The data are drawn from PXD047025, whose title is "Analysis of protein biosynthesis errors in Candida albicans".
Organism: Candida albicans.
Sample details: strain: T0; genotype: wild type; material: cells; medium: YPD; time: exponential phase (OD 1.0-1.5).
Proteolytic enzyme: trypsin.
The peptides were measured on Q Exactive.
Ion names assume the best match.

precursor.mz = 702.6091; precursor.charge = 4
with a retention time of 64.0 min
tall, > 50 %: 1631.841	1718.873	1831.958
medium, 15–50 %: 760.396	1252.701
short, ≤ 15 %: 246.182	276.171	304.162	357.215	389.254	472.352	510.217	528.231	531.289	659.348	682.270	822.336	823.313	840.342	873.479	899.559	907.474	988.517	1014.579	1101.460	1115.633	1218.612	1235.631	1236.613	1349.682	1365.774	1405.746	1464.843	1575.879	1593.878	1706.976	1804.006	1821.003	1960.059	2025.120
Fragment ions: 246.182 = y2 +VK, 472.352 = y4 +LI, 899.559 = y9, 1014.579 = y10 +D, 1115.633 = y11 +T, 1252.701 = y12 +H, 1365.774 = y13 +L, 1464.843 = y14 +V, 1593.878 = y15 +E, 1706.976 = y16 +L, 1821.003 = y17 +N, 2025.120 = y19 +GF, 682.270 = b6, 840.342 = b8 +TG, 1101.460 = b10 +FN, 1575.879 = y15-H2O, 1804.006 = y17-NH3, 822.336 = b8-H2O, 823.313 = b8-NH3
Candidate: MGHQNNTGFNLEVLHTDGEAGILIVK
How sure: confident, 99%
Modified residues: none
Elemental formula: C122H195N35O39S
Share of listed intensity explained: 22%
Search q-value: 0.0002
Source protein: Large ribosomal subunit protein uL3m (CAALFM_CR00490WA, A0A1D8PRP6)
Location: 236-261
Organism: Candida albicans
Measured neutral mass: 2806.407 Da
Order not fixed by the main ion series: M1-N6, G18-I22, V25-K26
Probable second peptide in the scan: FKLSPEGIAIYAERVEER, 3+, precursor 703.04. Ions: 276.171 = b2, 304.162 = y2, 389.254 = b3, 1405.746 = y12, 1631.841 = y14, 1718.873 = y15, 1831.958 = y16, 1960.059 = y17